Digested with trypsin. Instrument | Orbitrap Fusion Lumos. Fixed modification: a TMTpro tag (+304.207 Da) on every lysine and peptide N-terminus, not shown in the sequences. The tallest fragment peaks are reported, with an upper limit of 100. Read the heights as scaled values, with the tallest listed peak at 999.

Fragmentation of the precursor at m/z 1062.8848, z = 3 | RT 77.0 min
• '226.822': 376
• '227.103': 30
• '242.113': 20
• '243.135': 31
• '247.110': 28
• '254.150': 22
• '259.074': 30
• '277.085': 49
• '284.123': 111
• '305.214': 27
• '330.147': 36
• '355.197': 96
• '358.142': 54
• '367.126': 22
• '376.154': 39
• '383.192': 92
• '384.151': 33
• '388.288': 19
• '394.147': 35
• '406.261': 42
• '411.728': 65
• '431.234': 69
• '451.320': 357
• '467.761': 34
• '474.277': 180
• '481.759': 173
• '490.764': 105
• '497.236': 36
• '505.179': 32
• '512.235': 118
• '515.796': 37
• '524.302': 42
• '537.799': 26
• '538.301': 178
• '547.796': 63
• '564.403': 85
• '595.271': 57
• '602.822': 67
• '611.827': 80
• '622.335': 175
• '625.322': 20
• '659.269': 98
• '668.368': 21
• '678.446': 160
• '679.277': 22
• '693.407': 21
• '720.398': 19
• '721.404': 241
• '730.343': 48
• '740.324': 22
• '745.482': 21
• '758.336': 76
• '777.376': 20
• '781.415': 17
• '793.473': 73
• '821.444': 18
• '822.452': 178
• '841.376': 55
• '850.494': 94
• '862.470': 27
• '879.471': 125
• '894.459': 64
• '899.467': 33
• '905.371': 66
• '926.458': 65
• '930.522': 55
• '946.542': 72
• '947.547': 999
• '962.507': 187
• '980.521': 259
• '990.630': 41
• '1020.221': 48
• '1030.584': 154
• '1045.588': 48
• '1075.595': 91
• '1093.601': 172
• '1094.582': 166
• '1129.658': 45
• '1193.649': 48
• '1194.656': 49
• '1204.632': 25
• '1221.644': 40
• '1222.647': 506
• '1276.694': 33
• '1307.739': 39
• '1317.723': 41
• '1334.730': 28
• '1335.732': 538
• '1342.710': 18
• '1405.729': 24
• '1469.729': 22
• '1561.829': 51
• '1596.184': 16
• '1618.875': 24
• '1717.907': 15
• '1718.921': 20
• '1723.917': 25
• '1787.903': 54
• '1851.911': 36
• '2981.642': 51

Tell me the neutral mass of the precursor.
From (m/z − 1.00728) × 3 we get 3185.633 Da.

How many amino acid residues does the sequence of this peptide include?
24 residues.

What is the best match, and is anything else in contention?
TTDVTGTIELPEGVEM(+15.99)VM(+15.99)PGDNIK
Estimated confidence: confident, 99%

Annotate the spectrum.
y6 947.547, b10 1335.732, b9 1222.647, y1 451.320, b7 980.521, b4 721.404, b7-H2O 962.507, y6²⁺ 474.277, b5 822.452, b3 622.335, b8 1093.601, y7 1094.582, y3 678.446, y7-CH4SO 1030.584, b6 879.471, internal PEGVE 512.235, internal PEG 284.123, internal PEGVEM(+15.99) 659.269, y5 850.494, internal PEGV 383.192, b8-H2O 1075.595, y2 564.403, y4 793.473, y14²⁺ 926.458, y14-CH4SO²⁺ 894.459, y7²⁺ 547.796, y6-NH3 930.522, internal VEM(+15.99)-H2O 358.142, y14-CH4SO 1787.903, b12 1561.829, internal EM(+15.99) 277.085, a9 1194.656, y8 1193.649, y8-CH4SO 1129.658, b1 406.261, b10-H2O 1317.723, internal VEM(+15.99) 376.154, a10 1307.739, y7-CH4SO²⁺ 515.796, internal PGDNI 497.236, y14 1851.911, internal M(+15.99)VM(+15.99) 394.147, internal PGDN 384.151, y9-CH4SO 1276.694, internal IE 243.135, internal EM(+15.99)-H2O 259.074, internal PE 227.103, internal M(+15.99)V 247.110, cleaved tag 305.214, b9-H2O 1204.632, y10-CH4SO 1405.729, y10 1469.729, a4 693.407, b14 isotope 1718.921, b14 1717.907

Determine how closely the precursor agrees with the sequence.
From the calculated m/z, 1062.8850, an error of -0.2 ppm follows.

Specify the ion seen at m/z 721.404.
m/z: 721.404 | Ion: b4 | Description: the first 4 residues (TTDV), charge 1+